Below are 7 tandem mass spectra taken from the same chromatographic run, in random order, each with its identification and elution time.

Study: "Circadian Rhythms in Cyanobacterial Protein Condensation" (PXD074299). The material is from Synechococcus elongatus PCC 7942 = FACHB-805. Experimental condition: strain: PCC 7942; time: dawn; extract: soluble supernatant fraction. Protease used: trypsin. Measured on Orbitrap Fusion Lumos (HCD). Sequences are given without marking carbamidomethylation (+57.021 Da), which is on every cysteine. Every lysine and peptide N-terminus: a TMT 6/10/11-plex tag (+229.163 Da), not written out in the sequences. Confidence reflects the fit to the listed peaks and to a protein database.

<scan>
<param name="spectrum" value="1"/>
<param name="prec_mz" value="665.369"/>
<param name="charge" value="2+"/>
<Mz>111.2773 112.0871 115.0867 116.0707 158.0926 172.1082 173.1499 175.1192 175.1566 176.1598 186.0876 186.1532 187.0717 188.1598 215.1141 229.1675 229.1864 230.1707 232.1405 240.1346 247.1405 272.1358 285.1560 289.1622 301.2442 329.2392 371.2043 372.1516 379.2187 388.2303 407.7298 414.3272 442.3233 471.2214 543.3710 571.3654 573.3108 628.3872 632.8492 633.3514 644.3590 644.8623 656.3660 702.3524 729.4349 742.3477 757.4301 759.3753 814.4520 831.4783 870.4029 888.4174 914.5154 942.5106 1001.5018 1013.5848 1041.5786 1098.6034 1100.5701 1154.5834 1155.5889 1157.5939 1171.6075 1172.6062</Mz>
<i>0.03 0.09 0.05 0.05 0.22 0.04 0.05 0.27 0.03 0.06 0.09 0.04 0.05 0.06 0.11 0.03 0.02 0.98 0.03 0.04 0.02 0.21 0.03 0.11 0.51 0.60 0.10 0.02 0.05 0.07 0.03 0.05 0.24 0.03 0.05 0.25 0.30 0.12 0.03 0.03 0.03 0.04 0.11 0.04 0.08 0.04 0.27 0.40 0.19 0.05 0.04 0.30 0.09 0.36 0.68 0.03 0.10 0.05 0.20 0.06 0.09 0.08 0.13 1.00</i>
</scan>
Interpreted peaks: 112.0871 -> immonium R-NH3 | 158.0926 -> y1-NH3 | 175.1192 -> y1 | 186.0876 -> int. GQ | 187.0717 -> int. EG | 215.1141 -> y2-NH3 | 230.1707 -> whole tag | 232.1405 -> y2 | 272.1358 -> y3-NH3 | 285.1560 -> int. GQV | 289.1622 -> y3 | 301.2442 -> a1 | 329.2392 -> b1 | 371.2043 -> y4-NH3 | 372.1516 -> int. GEGQ | 388.2303 -> y4 | 414.3272 -> a2 | 442.3233 -> b2 | 543.3710 -> a3 | 571.3654 -> b3 | 573.3108 -> y6 | 628.3872 -> b4 | 656.3660 -> prec-H2O++ | 702.3524 -> y7 | 729.4349 -> a5 | 742.3477 -> y8-NH3 | 757.4301 -> b5 | 759.3753 -> y8 | 814.4520 -> b6 | 870.4029 -> y9-H2O | 888.4174 -> y9 | 914.5154 -> a7 | 942.5106 -> b7 | 1001.5018 -> y10 | 1013.5848 -> a8 | 1041.5786 -> b8 | 1098.6034 -> b9
Sequence: VLEGEGQVGGR, high, 99%
tR = 59.9 min

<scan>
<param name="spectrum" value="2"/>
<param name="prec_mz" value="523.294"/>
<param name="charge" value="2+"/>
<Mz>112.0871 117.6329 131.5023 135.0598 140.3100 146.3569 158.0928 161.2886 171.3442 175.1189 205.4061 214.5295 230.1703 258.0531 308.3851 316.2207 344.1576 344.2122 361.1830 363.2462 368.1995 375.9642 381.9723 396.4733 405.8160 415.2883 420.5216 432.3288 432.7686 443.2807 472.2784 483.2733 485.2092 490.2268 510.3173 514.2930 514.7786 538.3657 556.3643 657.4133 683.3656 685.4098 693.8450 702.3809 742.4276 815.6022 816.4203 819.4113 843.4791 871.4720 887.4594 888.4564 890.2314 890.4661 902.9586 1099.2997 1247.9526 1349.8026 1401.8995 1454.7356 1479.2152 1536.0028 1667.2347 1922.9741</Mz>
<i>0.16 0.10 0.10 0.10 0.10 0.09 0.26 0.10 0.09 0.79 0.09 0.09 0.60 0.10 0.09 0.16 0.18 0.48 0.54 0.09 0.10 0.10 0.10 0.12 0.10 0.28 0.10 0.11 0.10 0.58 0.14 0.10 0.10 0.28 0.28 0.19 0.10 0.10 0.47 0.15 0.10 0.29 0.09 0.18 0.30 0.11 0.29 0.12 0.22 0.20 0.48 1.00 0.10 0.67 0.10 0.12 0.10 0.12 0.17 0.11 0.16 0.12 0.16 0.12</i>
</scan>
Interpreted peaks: 112.0871 -> immonium R-NH3 | 158.0928 -> y1-NH3 | 175.1189 -> y1 | 230.1703 -> whole tag | 316.2207 -> a1 | 344.1576 -> y3-NH3 | 344.2122 -> b1 | 361.1830 -> y3 | 415.2883 -> a2 | 443.2807 -> b2 | 490.2268 -> y4 | 514.2930 -> prec-H2O++ | 514.7786 -> prec-NH3++ | 556.3643 -> b3 | 657.4133 -> a4 | 685.4098 -> b4 | 702.3809 -> y6 | 742.4276 -> b5 | 843.4791 -> a6 | 871.4720 -> b6
Sequence: NVLEGER, high, 99%
tR = 57.9 min

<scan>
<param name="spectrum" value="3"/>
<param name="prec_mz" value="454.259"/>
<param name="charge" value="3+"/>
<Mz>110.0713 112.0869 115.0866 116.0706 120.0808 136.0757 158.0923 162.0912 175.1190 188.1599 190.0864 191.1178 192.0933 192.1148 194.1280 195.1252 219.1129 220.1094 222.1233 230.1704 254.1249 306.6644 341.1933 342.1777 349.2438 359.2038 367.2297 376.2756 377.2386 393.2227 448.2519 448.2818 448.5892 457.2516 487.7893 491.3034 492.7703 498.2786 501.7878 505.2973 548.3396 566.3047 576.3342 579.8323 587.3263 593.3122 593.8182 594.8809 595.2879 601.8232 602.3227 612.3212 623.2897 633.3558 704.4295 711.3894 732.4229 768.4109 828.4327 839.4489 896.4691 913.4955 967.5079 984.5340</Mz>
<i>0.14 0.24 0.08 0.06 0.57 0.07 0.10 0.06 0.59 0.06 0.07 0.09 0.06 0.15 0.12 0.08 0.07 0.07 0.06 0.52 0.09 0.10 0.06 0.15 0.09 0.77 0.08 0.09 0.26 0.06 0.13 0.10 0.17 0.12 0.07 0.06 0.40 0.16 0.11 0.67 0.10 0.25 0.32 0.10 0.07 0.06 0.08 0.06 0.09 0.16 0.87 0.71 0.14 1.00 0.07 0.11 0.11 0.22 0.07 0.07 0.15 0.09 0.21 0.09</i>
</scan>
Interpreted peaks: 112.0869 -> immonium R-NH3 | 120.0808 -> immonium F | 158.0923 -> y1-NH3 | 175.1190 -> y1 | 230.1704 -> whole tag | 306.6644 -> y5-NH3++ | 341.1933 -> y3-H2O | 342.1777 -> y3-NH3 | 349.2438 -> a1 | 359.2038 -> y3 | 377.2386 -> b1 | 393.2227 -> y7++ | 448.2519 -> prec-H2O+++ | 448.5892 -> prec-NH3+++ | 457.2516 -> y9++ | 492.7703 -> y10++ | 498.2786 -> y4-NH3 | 501.7878 -> b8++ | 505.2973 -> b3 | 548.3396 -> a4 | 576.3342 -> b4 | 612.3212 -> y5-NH3 | 633.3558 -> b5 | 704.4295 -> a6 | 711.3894 -> y6-NH3 | 732.4229 -> b6 | 768.4109 -> y7-NH3 | 839.4489 -> y8-NH3 | 896.4691 -> y9-NH3 | 913.4955 -> y9 | 967.5079 -> y10-NH3 | 984.5340 -> y10
Sequence: FAGAGVNRPSR, high, 99%
tR = 55.6 min

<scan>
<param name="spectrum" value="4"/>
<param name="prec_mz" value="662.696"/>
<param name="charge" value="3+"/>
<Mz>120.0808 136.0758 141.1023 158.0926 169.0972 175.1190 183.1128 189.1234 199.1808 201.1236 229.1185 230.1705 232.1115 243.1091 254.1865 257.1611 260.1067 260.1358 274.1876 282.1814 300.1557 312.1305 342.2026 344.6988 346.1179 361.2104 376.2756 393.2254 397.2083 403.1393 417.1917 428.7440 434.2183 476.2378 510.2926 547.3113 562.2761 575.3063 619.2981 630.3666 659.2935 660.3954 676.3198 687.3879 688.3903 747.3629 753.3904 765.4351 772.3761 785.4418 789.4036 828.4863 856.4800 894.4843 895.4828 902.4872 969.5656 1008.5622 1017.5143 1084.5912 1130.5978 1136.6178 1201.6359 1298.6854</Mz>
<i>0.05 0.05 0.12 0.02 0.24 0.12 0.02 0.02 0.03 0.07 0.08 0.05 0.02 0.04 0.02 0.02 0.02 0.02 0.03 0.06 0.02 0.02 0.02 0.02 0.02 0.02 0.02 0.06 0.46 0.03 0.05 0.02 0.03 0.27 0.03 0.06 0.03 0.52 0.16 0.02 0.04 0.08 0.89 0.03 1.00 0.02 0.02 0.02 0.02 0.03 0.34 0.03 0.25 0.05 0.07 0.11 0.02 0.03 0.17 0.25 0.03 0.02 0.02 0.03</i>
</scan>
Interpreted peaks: 141.1023 -> int. PA-CO | 158.0926 -> y1-NH3 | 169.0972 -> int. PA | 175.1190 -> y1 | 201.1236 -> int. ID-CO | 229.1185 -> int. ID | 230.1705 -> whole tag | 232.1115 -> int. CV-CO | 243.1091 -> int. GGQ | 257.1611 -> y2-NH3 | 260.1067 -> int. CV | 274.1876 -> y2 | 282.1814 -> int. IPA | 300.1557 -> int. AID | 342.2026 -> int. IDL | 346.1179 -> int. GQC | 361.2104 -> b1 | 397.2083 -> int. PAID | 403.1393 -> int. GGQC | 417.1917 -> y3-NH3 | 434.2183 -> y3 | 476.2378 -> b2 | 510.2926 -> int. PAIDL | 547.3113 -> a3 | 562.2761 -> y4 | 575.3063 -> b3 | 619.2981 -> y5 | 659.2935 -> y6-NH3 | 660.3954 -> a4 | 676.3198 -> y6 | 688.3903 -> b4 | 772.3761 -> y7-NH3 | 785.4418 -> b5 | 789.4036 -> y7 | 828.4863 -> a6 | 856.4800 -> b6 | 902.4872 -> y8 | 969.5656 -> b7 | 1017.5143 -> y9 | 1084.5912 -> b8 | 1130.5978 -> y10 | 1201.6359 -> y11 | 1298.6854 -> y12
Sequence: MDVIPAIDLLGGQCVR, high, 99%
tR = 91.4 min

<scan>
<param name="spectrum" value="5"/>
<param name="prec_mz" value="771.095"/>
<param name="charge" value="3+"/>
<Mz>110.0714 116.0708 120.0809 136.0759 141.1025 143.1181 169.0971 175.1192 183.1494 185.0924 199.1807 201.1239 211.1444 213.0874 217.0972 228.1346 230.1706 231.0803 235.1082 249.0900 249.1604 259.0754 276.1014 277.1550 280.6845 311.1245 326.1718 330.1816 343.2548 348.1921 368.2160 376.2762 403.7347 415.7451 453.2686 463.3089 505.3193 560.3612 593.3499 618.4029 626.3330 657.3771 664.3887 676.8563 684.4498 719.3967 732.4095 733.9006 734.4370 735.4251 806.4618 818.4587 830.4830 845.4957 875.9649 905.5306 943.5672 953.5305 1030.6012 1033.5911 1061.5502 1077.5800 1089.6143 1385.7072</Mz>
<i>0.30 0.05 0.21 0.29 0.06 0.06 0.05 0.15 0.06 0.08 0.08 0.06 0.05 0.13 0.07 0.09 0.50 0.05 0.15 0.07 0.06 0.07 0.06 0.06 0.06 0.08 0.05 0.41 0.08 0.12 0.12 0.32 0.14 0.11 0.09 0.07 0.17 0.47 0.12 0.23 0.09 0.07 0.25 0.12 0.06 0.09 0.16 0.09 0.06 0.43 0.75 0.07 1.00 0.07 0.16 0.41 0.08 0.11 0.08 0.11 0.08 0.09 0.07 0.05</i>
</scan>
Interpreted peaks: 136.0759 -> immonium Y | 183.1494 -> int. LP-CO | 185.0924 -> int. PD-CO | 201.1239 -> int. SL | 211.1444 -> int. LP | 213.0874 -> int. PD | 228.1346 -> int. VQ | 230.1706 -> whole tag | 231.0803 -> int. M[Oxidation]T-H2O | 249.0900 -> int. M[Oxidation]T | 249.1604 -> int. YL-CO | 276.1014 -> int. QM[Oxidation] | 277.1550 -> int. YL | 326.1718 -> int. LPD | 348.1921 -> int. YLA | 376.2762 -> y1 | 415.7451 -> y5++ | 505.3193 -> y2 | 593.3499 -> b3 | 618.4029 -> y3 | 664.3887 -> b4 | 735.4251 -> b5 | 806.4618 -> b6 | 830.4830 -> y5 | 905.5306 -> b7 | 943.5672 -> y6 | 1030.6012 -> y7 | 1033.5911 -> b8
Sequence: SYLAAAVQM[Oxidation]TSLPDLEK, high, 99%
tR = 82.0 min

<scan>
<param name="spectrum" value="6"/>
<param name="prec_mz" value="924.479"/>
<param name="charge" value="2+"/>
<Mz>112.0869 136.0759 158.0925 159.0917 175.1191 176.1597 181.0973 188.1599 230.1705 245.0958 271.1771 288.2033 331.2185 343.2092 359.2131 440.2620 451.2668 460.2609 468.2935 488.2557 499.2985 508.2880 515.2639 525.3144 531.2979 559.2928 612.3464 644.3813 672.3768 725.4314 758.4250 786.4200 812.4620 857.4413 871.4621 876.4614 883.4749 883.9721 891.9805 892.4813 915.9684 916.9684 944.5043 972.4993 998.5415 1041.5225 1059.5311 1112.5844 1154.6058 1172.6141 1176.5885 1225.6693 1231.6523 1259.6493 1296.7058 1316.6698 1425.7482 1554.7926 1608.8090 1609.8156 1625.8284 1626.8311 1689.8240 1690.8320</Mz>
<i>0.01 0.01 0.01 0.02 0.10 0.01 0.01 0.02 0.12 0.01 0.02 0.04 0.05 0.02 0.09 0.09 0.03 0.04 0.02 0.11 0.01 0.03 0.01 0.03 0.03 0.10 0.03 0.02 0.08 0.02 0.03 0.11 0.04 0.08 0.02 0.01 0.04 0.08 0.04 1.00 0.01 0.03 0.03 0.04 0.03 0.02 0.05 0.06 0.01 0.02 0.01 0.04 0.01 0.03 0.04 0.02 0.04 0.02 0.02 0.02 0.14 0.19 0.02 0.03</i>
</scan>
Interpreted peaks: 112.0869 -> immonium R-NH3 | 158.0925 -> y1-NH3 | 159.0917 -> immonium W | 175.1191 -> y1 | 230.1705 -> whole tag | 271.1771 -> y2-NH3 | 288.2033 -> y2 | 331.2185 -> a1 | 359.2131 -> b1 | 460.2609 -> a2 | 468.2935 -> y4-CH4SO | 488.2557 -> b2 | 515.2639 -> y4-NH3 | 525.3144 -> y5-CH4SO | 531.2979 -> a3 | 559.2928 -> b3 | 612.3464 -> y6-CH4SO | 644.3813 -> a4 | 672.3768 -> b4 | 725.4314 -> y7-CH4SO | 758.4250 -> a5 | 786.4200 -> b5 | 812.4620 -> y8-CH4SO | 876.4614 -> y8 | 892.4813 -> prec-CH4SO++ | 915.9684 -> prec-NH3++ | 944.5043 -> a6 | 972.4993 -> b6 | 998.5415 -> y9-CH4SO | 1041.5225 -> b7-H2O | 1059.5311 -> b7 | 1112.5844 -> y10-CH4SO | 1154.6058 -> b8-H2O | 1172.6141 -> b8 | 1176.5885 -> y10 | 1225.6693 -> y11-CH4SO | 1231.6523 -> a9 | 1259.6493 -> b9 | 1296.7058 -> y12-CH4SO | 1316.6698 -> b10 | 1425.7482 -> y13-CH4SO
Sequence: EEALNWSLSGPM[Oxidation]LR, high, 99%
tR = 78.4 min

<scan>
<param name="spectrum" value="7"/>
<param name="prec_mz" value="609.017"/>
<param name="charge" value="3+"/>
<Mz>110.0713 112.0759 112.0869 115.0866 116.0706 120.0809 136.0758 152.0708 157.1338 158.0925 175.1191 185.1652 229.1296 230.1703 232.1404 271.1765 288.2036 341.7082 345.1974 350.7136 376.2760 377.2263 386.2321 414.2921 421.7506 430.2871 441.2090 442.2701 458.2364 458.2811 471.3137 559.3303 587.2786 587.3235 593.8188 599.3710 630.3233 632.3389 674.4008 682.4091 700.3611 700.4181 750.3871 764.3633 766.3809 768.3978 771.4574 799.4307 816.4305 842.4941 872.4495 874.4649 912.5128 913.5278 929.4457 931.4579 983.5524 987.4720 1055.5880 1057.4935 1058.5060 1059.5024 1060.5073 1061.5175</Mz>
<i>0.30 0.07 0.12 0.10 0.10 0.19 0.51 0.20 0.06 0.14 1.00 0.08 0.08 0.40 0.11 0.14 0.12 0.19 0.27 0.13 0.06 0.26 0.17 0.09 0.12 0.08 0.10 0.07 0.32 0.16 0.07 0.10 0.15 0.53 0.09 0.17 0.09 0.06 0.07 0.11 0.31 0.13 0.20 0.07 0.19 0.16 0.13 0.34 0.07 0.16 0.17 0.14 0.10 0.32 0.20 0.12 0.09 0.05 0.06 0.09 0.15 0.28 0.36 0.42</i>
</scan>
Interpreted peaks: 112.0869 -> immonium R-NH3 | 158.0925 -> y1-NH3 | 175.1191 -> y1 | 230.1703 -> whole tag | 232.1404 -> y2 | 414.2921 -> b2 | 441.2090 -> y4-NH3 | 458.2364 -> y4 | 471.3137 -> b3 | 587.2786 -> y5 | 599.3710 -> b4 | 682.4091 -> b5-H2O | 700.3611 -> y6 | 700.4181 -> b5 | 771.4574 -> b6 | 799.4307 -> y7 | 842.4941 -> b7 | 912.5128 -> y8 | 913.5278 -> b8 | 983.5524 -> y9
Sequence: AIGQTAAAIVLEPEGR, high, 99%
tR = 76.3 min